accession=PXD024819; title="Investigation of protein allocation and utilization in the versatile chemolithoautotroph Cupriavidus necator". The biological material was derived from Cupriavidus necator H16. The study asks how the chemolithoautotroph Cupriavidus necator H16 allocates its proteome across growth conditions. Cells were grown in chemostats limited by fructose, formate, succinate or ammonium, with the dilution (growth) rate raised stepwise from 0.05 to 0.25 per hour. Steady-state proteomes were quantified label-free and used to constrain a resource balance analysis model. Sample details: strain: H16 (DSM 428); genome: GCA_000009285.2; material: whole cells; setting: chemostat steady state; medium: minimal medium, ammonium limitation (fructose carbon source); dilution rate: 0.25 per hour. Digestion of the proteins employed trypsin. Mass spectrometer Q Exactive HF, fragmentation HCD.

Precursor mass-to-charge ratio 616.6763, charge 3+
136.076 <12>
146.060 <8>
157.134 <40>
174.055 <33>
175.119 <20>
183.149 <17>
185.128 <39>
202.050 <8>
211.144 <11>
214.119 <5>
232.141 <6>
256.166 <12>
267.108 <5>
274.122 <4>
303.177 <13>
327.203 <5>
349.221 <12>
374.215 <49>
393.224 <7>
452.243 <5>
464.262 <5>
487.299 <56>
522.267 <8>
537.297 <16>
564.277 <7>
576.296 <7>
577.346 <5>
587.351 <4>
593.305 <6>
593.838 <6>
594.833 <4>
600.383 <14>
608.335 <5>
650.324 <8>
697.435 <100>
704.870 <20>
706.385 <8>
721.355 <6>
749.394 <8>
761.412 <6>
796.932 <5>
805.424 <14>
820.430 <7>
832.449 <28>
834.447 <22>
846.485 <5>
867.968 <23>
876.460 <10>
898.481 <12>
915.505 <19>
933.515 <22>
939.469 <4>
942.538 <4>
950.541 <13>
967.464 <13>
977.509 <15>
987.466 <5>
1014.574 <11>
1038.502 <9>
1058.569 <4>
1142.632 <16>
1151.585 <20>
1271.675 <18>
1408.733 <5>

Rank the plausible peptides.
IAAALHEQVW[+31.9898]PLLAAGR (confidence 90%)

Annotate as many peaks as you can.
175.119: y1, 232.141: y2, 303.177: y3, 374.215: y4, 487.299: y5, 600.383: y6, 697.435: y7, 349.221: y7 2+, 915.505: y8, 1014.574: y9, 1142.632: y10, 1271.675: y11, 1408.733: y12, 704.870: y12 2+, 761.412: y13 2+, 796.932: y14 2+, 832.449: y15 2+, 867.968: y16 2+, 185.128: b2, 256.166: b3, 327.203: b4, 577.346: b6, 706.385: b7, 834.447: b8, 933.515: b9, 1151.585: b10, 576.296: b10 2+, 898.481: y8-NH3, 157.134: a2, 183.149: internal PL-CO, 211.144: internal PL, 214.119: internal AAA, 267.108: internal HE, 393.224: internal AALH

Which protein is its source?
NAD(P)H-quinone oxidoreductase (H16_A1046, Q0KCT3), residues 284 to 300.

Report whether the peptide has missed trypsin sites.
There are none.

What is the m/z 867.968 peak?
At m/z 867.968 the ion is y16 2+, which denotes the last 16 residues (AAALHEQVWPLLAAGR), charge 2+.